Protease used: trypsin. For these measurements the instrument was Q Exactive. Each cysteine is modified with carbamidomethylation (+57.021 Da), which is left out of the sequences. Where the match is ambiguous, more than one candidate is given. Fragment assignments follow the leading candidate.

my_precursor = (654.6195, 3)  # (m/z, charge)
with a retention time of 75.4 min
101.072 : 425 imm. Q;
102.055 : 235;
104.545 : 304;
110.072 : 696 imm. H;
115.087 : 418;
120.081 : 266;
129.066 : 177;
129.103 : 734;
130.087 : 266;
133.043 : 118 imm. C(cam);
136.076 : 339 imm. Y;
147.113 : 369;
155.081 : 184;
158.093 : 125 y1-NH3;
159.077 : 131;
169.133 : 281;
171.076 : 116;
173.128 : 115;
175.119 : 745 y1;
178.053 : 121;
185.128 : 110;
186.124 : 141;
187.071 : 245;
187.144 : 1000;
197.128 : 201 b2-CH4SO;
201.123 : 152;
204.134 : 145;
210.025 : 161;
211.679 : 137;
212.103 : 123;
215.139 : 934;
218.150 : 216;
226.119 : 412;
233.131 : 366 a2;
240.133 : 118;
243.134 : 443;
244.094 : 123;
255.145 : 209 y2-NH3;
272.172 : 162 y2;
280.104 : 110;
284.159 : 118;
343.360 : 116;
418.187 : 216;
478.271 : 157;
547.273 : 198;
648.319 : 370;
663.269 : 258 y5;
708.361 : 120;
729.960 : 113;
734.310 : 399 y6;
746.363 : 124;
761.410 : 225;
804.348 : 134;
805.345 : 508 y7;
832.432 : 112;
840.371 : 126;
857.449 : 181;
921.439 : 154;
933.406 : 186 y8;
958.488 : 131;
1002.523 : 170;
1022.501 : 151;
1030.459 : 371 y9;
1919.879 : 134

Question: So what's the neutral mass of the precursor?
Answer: Subtract 1.00728 from the m/z and multiply the result by 3: 1960.837 Da.

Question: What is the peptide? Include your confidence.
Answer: M[Oxidation]LDYHQQPQAACCAPR, confident

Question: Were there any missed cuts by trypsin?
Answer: None.